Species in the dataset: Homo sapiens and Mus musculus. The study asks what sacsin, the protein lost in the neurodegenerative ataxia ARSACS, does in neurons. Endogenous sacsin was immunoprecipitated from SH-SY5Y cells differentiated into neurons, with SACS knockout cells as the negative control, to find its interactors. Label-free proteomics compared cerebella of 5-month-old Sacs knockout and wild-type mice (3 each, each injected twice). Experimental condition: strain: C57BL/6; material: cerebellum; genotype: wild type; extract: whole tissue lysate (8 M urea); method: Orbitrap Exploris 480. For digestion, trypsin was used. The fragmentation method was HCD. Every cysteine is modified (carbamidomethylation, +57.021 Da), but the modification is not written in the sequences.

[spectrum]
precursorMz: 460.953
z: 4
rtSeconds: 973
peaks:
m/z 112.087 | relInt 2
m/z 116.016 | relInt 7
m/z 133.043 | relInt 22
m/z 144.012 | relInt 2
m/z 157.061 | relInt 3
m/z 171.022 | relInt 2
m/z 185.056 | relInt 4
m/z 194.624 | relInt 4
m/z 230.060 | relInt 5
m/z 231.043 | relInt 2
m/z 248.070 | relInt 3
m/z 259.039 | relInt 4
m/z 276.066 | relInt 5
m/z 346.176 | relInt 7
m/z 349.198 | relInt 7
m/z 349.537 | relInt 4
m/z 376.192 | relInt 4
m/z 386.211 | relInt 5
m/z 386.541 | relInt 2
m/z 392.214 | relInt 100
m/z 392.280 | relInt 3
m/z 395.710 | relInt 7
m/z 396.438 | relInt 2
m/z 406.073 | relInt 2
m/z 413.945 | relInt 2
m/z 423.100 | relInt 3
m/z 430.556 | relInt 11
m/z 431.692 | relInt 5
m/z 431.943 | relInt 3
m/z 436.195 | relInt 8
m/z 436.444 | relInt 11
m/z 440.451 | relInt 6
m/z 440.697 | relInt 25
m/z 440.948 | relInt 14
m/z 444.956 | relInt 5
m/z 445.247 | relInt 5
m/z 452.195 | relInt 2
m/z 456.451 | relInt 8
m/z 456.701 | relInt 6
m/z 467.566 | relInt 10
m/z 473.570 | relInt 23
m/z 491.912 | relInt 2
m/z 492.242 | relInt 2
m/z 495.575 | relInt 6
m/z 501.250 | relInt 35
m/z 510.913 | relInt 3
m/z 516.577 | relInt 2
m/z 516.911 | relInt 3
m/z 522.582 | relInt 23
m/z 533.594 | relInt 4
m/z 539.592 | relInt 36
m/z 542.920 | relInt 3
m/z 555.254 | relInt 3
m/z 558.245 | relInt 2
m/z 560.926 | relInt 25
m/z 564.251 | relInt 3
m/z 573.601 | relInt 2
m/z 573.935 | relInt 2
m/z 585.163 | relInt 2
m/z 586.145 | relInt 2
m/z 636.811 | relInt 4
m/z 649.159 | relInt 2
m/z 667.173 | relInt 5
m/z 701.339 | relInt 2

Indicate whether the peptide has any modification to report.
Yes, this peptide carries oxidation on M3.

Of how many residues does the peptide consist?
The peptide has 15 residues.

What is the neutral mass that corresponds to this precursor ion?
It comes to 1839.783 Da, via (m/z − 1.00728) × 4.

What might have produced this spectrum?
CDM[Oxidation]EDERVVSSERGR
Confidence: 99%
Not ruled out: none found

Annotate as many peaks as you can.
194.624	y3²⁺
346.176	y6²⁺
395.710	y7²⁺
445.247	y8²⁺
349.198	y9³⁺
392.214	y10³⁺
430.556	y11³⁺
473.570	y12³⁺
522.582	y13³⁺
560.926	y14³⁺
276.066	b2
423.100	b3
667.173	b5
636.811	y11-NH3²⁺
701.339	y12-NH3²⁺
649.159	b5-H2O
133.043	a1
248.070	a2
444.956	parent-CH4SO⁴⁺
456.451	parent-H2O⁴⁺
456.701	parent-NH3⁴⁺
112.087	imm(R-NH3)

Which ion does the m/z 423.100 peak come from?
At m/z 423.100: b3, corresponding to the first 3 residues (CDM), charge 1+.

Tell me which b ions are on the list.
b2, b3 and b5.

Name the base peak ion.
It is y10³⁺ at m/z 392.214: the last 10 residues (ERVVSSERGR), charge 3+.

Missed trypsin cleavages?
2 found, after R7 and R13.